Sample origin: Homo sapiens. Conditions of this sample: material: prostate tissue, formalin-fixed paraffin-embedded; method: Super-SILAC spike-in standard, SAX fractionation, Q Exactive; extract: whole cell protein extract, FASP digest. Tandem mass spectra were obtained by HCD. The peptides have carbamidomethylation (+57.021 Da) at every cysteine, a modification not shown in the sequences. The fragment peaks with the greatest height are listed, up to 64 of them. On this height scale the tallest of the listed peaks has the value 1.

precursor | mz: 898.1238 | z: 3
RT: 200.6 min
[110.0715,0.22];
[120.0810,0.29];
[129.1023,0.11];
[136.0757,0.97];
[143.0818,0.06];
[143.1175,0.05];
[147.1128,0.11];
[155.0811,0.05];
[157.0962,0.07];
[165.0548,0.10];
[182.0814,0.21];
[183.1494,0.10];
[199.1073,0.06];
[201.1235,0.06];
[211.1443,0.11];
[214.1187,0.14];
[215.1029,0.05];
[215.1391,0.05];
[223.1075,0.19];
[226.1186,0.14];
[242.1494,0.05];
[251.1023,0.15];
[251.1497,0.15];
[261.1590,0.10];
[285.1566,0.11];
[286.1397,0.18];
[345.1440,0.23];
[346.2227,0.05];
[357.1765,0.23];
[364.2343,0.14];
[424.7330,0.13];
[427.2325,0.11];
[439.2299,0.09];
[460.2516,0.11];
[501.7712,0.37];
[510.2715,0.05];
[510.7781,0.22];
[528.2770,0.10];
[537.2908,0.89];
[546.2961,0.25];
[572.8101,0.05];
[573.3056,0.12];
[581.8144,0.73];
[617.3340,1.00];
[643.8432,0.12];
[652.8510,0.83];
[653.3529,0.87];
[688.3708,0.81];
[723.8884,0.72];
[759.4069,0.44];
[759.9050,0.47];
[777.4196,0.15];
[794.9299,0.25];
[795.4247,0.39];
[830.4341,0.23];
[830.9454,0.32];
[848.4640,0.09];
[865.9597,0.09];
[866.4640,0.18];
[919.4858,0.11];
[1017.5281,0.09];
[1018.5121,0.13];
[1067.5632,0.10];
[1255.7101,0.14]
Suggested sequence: [Acetyl]-VFFPQSAAAAAAAAAAAAAGSPYSLLDLG (prob. 0.60); else something else (prob. 0.40)
Marked peaks:
| m/z | ion |
|---|---|
| 120.0810 | imm. F |
| 136.0757 | imm. Y |
| 261.1590 | a2 |
| 286.1397 | y3-18 |